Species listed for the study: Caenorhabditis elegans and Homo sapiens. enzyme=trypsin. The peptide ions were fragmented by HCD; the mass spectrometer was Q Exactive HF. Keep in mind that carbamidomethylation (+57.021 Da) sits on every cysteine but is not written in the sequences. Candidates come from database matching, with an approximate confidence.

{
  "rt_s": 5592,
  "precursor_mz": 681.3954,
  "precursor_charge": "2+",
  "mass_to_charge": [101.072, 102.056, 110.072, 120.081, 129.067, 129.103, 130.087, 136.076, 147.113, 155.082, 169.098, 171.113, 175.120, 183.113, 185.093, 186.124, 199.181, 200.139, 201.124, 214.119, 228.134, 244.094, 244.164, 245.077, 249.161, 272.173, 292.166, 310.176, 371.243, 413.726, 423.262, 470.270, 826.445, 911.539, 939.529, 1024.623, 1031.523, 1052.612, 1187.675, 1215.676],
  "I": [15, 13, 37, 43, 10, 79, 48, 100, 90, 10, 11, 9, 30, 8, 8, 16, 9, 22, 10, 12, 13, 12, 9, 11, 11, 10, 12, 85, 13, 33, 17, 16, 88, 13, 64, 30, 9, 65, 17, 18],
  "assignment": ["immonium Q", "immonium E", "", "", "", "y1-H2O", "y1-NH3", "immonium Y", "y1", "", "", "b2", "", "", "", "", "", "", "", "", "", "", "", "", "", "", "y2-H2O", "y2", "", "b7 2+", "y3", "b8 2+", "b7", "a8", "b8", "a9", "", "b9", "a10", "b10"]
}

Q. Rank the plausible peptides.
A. IGRQELEILYK (very strong, 99%)

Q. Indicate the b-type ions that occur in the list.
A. b2, b7, b8, b9 and b10.

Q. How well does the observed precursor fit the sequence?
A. Theoretical m/z = 681.3930, thus error = +3.5 ppm.